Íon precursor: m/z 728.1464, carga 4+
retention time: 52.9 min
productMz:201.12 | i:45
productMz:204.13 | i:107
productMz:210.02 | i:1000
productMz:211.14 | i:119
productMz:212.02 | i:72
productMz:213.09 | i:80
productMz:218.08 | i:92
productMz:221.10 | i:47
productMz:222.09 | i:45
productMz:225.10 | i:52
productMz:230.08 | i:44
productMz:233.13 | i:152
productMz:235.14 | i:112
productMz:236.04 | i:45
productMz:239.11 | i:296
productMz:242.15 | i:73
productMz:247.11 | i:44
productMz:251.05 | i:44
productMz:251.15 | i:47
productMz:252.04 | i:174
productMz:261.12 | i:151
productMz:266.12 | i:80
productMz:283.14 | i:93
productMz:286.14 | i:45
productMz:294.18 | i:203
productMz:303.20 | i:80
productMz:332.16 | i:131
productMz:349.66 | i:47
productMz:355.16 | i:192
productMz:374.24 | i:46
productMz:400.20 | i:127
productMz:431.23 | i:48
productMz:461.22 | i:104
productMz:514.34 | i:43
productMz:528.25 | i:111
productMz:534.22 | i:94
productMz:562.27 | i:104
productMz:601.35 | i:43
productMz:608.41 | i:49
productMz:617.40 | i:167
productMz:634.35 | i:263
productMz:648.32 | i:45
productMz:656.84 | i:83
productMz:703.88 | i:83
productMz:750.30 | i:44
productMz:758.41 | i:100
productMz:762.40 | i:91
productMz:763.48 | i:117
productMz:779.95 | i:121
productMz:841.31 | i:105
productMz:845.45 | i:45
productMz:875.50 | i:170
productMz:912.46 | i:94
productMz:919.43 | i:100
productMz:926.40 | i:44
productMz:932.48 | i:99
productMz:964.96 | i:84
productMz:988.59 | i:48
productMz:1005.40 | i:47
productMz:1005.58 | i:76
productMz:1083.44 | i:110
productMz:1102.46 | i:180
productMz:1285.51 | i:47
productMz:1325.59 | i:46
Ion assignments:
mz,ion
204.13,y2
303.20,y3
374.24,y4
634.35,y6
875.50,y9
988.59,y10
400.20,b3
528.25,b4
912.46,b8
235.14,a2
Best hit: YVHQVDAVLLSHPDPLHLGALPYAVGK (90%)
Mods: none | Molecular formula: C136H209N35O36 | Monoisotopic mass: 2908.5599 Da | Mass error: -1.2 ppm | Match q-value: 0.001

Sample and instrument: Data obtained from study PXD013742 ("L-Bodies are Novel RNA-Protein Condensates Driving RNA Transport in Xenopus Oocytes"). The sample is from Xenopus laevis. Conditions of this sample: material: oocyte lysate, cross-linked, size-exclusion void-volume fractions; time: stage II oocyte; treatment: control IgG immunoprecipitation. Proteins were digested with trypsin. The instrument was Q Exactive.